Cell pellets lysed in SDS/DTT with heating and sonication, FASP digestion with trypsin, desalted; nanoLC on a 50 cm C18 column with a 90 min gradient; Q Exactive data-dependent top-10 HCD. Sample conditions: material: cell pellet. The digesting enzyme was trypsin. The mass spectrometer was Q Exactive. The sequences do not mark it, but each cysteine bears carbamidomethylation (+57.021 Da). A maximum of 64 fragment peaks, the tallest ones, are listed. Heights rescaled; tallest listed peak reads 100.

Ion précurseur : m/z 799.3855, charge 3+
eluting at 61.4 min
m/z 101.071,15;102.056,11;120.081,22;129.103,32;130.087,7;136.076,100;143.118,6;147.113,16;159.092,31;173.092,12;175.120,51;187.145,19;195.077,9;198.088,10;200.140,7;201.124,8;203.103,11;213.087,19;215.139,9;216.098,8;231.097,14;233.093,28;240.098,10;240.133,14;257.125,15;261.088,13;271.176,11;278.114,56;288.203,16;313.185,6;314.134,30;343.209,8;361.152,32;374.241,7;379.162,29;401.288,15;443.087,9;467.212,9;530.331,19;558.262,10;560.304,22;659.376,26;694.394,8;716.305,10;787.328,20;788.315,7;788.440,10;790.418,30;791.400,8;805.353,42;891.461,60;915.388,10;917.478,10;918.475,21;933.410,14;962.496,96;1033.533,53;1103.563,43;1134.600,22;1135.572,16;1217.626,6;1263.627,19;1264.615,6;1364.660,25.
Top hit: QQTM[Oxidation]TQAAGVTETAATMEEIIR
Reliability: secure, 99%
Modifications: oxidation on M4 | Calculated monoisotopic mass: 2395.1359 Da | Precursor mass error: -0.5 ppm | Bonds covered: 14 of 21 | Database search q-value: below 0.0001 | Precursor neutral mass: 2395.135 Da
What each peak is:
y1: 175.12
y2: 288.20
y3: 401.29
y4: 530.33
y5: 659.38
y6: 790.42
y7: 891.46
y8: 962.50
y9: 1033.53
y11: 1263.63
y12: 1364.66
b2: 257.13
b7: 805.35
b9: 933.41
y2-NH3: 271.18
b2-NH3: 240.10
b6-H2O: 716.31
a1: 101.07
TA internal: 173.09
VT internal: 201.12
TE-CO internal: 203.10
TE-H2O internal: 213.09
TE internal: 231.10
immonium E: 102.06